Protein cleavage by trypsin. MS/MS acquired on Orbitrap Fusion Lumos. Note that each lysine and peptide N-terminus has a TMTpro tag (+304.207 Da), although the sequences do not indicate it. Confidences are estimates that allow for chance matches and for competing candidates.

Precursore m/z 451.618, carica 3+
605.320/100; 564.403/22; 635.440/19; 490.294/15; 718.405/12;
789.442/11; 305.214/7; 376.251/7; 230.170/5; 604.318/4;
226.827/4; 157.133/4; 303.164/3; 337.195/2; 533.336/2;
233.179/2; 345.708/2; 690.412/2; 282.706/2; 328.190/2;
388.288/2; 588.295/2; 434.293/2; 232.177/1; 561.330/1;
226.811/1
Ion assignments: y2²⁺ 282.706; whole tag 305.214; b1 376.251; y1-NH3 434.293; b2 490.294; y2 564.403; b3-NH3 588.295; b3 605.320; y3 635.440; a4 690.412; b4 718.405; b5 789.442
Possible identities:
1) ANDIALK (almost certain, 98%)
PTMs: only the fixed ones
Share of listed intensity explained: 85%
Backbone bonds with an ion: 5 of 6
Measured neutral mass: 1351.832 Da
Order not fixed by the main ion series: L6-K7